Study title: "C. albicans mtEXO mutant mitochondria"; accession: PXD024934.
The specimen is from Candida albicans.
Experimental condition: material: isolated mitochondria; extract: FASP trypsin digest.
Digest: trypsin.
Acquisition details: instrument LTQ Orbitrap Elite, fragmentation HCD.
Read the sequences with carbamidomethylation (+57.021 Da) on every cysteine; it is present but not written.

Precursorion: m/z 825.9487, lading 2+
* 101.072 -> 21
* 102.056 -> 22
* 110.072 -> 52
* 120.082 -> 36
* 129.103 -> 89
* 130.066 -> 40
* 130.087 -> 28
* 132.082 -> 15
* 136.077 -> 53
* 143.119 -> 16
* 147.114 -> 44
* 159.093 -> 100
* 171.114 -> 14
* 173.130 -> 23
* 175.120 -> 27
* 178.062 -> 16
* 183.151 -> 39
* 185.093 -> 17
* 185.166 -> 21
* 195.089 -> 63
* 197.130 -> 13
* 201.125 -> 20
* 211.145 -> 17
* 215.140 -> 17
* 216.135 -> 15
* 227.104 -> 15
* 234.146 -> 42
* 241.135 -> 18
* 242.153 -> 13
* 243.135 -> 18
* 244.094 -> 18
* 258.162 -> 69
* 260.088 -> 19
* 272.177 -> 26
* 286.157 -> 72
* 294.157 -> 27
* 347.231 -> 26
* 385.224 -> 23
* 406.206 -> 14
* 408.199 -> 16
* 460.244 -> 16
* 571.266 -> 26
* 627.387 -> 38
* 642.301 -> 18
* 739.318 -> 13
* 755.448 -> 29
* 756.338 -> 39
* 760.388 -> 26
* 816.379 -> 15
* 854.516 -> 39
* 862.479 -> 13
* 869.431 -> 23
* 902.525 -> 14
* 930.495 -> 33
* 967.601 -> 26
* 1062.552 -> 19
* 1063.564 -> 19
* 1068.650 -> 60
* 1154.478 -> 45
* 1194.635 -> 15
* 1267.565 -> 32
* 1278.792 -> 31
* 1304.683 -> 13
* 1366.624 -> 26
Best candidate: KSLQEYLAELELSK
Confidence: probable, 90%
Other possibilities: none
PTMs: none
Elemental formula: C74H123N17O25
Intensity explained: 23%
Bonds covered: 8 of 13
Protein match: Ribosome-associated protein STM1 (STM1, A0A1D8PK71)
Residues: 146-159
Order not shown by the fragments: K1-S2, L3-Q4, E5-Y6, A8-E9, L10-E11
Annotation: 147.114 [y1]; 234.146 [y2]; 347.231 [y3]; 902.525 [y8]; 1194.635 [y10]; 216.135 [b2]; 862.479 [b7]; 1062.552 [b9]; 1304.683 [b11]; 129.103 [y1-18]; 130.087 [y1-17]; 101.072 [Imm-Q]; 102.056 [Imm-E]; 136.077 [Imm-Y]; 1063.564 [b9 isotope]